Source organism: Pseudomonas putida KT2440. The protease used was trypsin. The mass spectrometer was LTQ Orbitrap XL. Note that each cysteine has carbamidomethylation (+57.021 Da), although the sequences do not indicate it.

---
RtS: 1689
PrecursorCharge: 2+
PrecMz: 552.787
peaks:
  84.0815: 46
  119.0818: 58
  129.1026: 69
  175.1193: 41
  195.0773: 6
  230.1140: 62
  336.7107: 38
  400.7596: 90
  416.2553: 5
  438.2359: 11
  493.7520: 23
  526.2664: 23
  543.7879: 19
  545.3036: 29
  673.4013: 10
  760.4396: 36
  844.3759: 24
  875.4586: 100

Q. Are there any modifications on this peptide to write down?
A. Nope.

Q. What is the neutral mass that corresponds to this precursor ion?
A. First m/z − 1.00728, then × 2: 1103.559 Da.

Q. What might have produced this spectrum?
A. TQDSKELQR (0.99)

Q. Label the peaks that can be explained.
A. 84.0815: Imm-K-NH3 | 175.1193: y_1 | 230.1140: b_2 | 416.2553: y_3 | 438.2359: y_7(2+) | 493.7520: y_8-NH3(2+) | 543.7879: precursor-H2O(2+) | 545.3036: y_4 | 673.4013: y_5 | 760.4396: y_6 | 875.4586: y_7